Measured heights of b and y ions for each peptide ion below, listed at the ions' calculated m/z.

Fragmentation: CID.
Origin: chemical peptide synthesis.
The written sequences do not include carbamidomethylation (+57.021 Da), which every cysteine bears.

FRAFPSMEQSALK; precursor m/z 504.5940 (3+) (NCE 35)
147.113, 5 y1; 152.592, 1 b2++; 166.121, 3 y3++
188.111, 1 b3++; 260.197, 14 y2; 273.666, 3 y5++
304.177, 3 b2; 310.171, 13 b5++; 331.234, 11 y3
338.187, 9 y6++; 353.687, 27 b6++; 375.214, 6 b3
403.707, 39 y7++; 418.266, 29 y4; 419.207, 61 b7++
447.223, 8 y8++; 483.729, 57 b8++; 495.750, 100 y9++
522.282, 22 b4; 546.325, 37 y5; 547.758, 17 b9++
569.284, 4 y10++; 591.274, 8 b10++; 604.803, 4 y11++
619.335, 7 b5; 626.793, 12 b11++; 675.367, 74 y6
682.853, 9 y12++; 683.335, 44 b12++; 706.367, 23 b6
806.408, 19 y7; 837.408, 9 b7; 893.440, 5 y8
966.450, 1 b8; 990.492, 1 y9; 1137.561, 1 y10

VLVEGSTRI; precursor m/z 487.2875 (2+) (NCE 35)
213.160, 54 b2; 267.156, 9 y5++; 288.203, 3 y2
312.228, 21 b3; 331.677, 1 y6++; 381.211, 48 y7++
389.251, 6 y3; 421.740, 59 b8++; 437.753, 4 y8++
441.271, 24 b4; 476.283, 8 y4; 498.292, 4 b5
533.304, 64 y5; 585.324, 2 b6; 662.347, 77 y6
686.372, 1 b7; 761.415, 100 y7; 842.473, 10 b8
874.499, 3 y8

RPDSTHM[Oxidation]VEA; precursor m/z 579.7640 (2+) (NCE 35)
219.098, 1 y2; 254.161, 6 b2; 318.166, 1 y3
347.667, 5 b6++; 352.158, 1 y6++; 369.188, 8 b3
421.185, 43 b7++; 453.187, 1 y8++; 456.220, 1 b4
465.201, 4 y4; 470.719, 48 b8++; 501.713, 2 y9++
535.240, 100 b9++; 557.268, 5 b5; 602.260, 2 y5
694.327, 10 b6; 703.308, 1 y6; 790.340, 5 y7
841.362, 7 b7; 905.367, 5 y8; 940.431, 3 b8
1002.420, 1 y9

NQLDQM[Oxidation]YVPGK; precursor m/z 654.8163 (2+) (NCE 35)
204.134, 3 y2; 243.109, 4 b2; 282.163, 1 y5++
301.187, 100 y3; 355.681, 1 y6++; 356.193, 5 b3
400.255, 5 y4; 471.220, 3 b4; 477.223, 1 y8++
533.766, 1 y9++; 563.319, 2 y5; 597.795, 2 y10++
599.278, 1 b5; 710.354, 1 y6; 746.314, 1 b6
838.413, 4 y7; 909.377, 4 b7; 953.440, 10 y8
1008.445, 93 b8; 1066.524, 14 y9; 1105.498, 1 b9
1162.520, 1 b10

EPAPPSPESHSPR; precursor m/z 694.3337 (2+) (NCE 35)
227.103, 1 b2; 272.172, 2 y2; 298.140, 1 b3
359.204, 4 y3; 395.193, 2 b4; 405.199, 1 y7++
492.245, 1 b5; 496.263, 2 y4; 497.241, 1 y9++
515.235, 2 b10++; 545.767, 100 y10++; 558.751, 1 b11++
579.277, 2 b6; 581.286, 25 y11++; 583.295, 5 y5
629.812, 19 y12++; 676.330, 26 b7; 712.337, 1 y6
805.373, 1 b8; 809.390, 13 y7; 892.405, 2 b9
896.422, 2 y8; 993.475, 7 y9; 1029.464, 2 b10
1090.528, 5 y10; 1116.496, 1 b11; 1161.565, 5 y11
1213.548, 1 b12; 1258.617, 1 y12

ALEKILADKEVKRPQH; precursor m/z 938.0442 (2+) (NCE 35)
284.135, 1 y2; 314.171, 2 b3; 381.188, 15 y3
442.266, 7 b4; 511.299, 1 y8++; 537.289, 44 y4
555.350, 30 b5; 556.322, 6 b10++; 568.812, 1 y9++
604.331, 1 y10++; 660.873, 2 y11++; 665.384, 21 y5
668.434, 18 b6; 717.415, 7 y12++; 739.471, 17 b7
747.954, 6 b13++; 764.453, 30 y6; 781.462, 28 y13++
796.480, 2 b14++; 845.984, 8 y14++; 854.498, 52 b8
860.509, 71 b15++; 893.495, 36 y7; 902.526, 6 y15++
982.593, 12 b9; 1021.590, 100 y8; 1111.636, 14 b10
1136.617, 41 y9; 1207.654, 53 y10; 1210.704, 26 b11
1320.738, 54 y11; 1338.799, 24 b12; 1433.822, 17 y12
1494.900, 47 b13; 1561.917, 1 y13; 1591.953, 1 b14
1690.960, 1 y14; 1720.012, 2 b15

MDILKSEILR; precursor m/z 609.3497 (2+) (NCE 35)
175.119, 2 y1; 247.075, 21 b2; 288.203, 3 y2
301.173, 1 b5++; 309.184, 1 y5++; 360.159, 50 b3
373.232, 13 y6++; 401.287, 14 y3; 409.210, 1 b7++
429.774, 7 y7++; 465.752, 1 b8++; 473.243, 10 b4
486.316, 74 y8++; 522.294, 1 b9++; 530.330, 14 y4
543.830, 22 y9++; 601.338, 14 b5; 617.362, 95 y5
688.370, 5 b6; 745.457, 100 y6; 817.412, 4 b7
858.541, 49 y7; 930.496, 4 b8; 971.625, 7 y8
1043.581, 5 b9; 1086.652, 5 y9

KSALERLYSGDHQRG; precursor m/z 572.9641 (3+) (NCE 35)
216.134, 1 b2; 232.140, 1 y2; 249.133, 1 y4++
265.153, 1 b5++; 287.171, 1 b3; 306.646, 1 y5++
335.157, 2 y6++; 343.203, 3 b6++; 360.199, 1 y3
378.673, 1 y7++; 400.255, 1 b4; 460.204, 1 y8++
481.277, 2 b8++; 497.258, 17 y4; 516.747, 2 y9++
529.298, 1 b5; 553.304, 3 b10++; 594.797, 2 y10++
610.817, 14 b11++; 612.285, 1 y5; 659.318, 4 y11++
669.306, 2 y6; 679.347, 2 b12++; 685.399, 1 b6
715.860, 5 y12++; 743.376, 1 b13++; 751.379, 31 y13++
756.338, 3 y7; 794.895, 100 y14++; 798.483, 1 b7
919.402, 1 y8; 961.547, 1 b8; 1032.486, 1 y9
1048.579, 1 b9; 1105.600, 1 b10; 1220.627, 1 b11

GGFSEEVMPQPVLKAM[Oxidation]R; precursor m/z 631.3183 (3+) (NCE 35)
197.099, 1 y3++; 261.147, 1 y4++; 262.119, 3 b3
317.689, 2 y5++; 322.154, 1 y2; 349.151, 3 b4
367.223, 3 y6++; 393.191, 3 y3; 415.749, 7 y7++
478.193, 7 b5; 479.779, 3 y8++; 521.286, 4 y4
528.305, 100 y9++; 593.825, 95 y10++; 607.236, 18 b6
634.370, 1 y5; 643.360, 47 y11++; 706.304, 31 b7
707.881, 51 y12++; 750.382, 1 b14++; 772.402, 31 y13++
785.900, 4 b15++; 815.918, 28 y14++; 830.492, 7 y7
837.345, 26 b8; 859.418, 3 b16++; 889.452, 12 y15++
917.963, 2 y16++; 934.398, 2 b9; 958.550, 1 y8
1055.603, 1 y9; 1062.456, 1 b10; 1159.509, 1 b11
1258.577, 1 b12